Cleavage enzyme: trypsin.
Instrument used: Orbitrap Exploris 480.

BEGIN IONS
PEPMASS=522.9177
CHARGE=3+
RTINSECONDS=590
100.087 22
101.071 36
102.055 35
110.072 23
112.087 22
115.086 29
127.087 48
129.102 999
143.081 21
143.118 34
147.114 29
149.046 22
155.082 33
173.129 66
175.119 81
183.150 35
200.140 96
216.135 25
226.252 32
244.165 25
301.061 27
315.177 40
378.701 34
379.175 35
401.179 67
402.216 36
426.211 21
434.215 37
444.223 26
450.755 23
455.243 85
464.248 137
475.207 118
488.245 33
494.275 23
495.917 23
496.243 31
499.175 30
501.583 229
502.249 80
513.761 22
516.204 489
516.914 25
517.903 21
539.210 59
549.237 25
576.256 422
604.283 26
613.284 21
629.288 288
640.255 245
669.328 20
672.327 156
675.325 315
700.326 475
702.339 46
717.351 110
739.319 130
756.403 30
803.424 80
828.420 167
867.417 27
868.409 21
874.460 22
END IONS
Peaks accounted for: 102.055 immonium E; 112.087 immonium R-NH3; 175.119 y1; 315.177 y3-CH4SO; 379.175 y3; 401.179 b3; 402.216 y7-CH4SO 2+; 434.215 y7 2+; 455.243 b8-H2O 2+; 464.248 b8 2+; 475.207 y4-CH4SO; 499.175 b4-NH3; 501.583 precursor-CH4SO 3+; 516.204 b4; 516.914 precursor-H2O 3+; 539.210 y4; 576.256 y5-CH4SO; 629.288 b5; 640.255 y5; 672.327 a6; 675.325 y6-CH4SO; 700.326 b6; 739.319 y6; 803.424 y7-CH4SO; 828.420 b7; 867.417 y7; 874.460 y8-CH4SO
First choice: REDDIAKVTC(+57.02)GM(+15.99)R, probability 0.99
Formula: C61H107N21O23S2
Matched intensity: 63%
Bond coverage: 9 of 12
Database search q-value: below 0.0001
Residues whose order the peaks leave open: R1-D3, G11-M12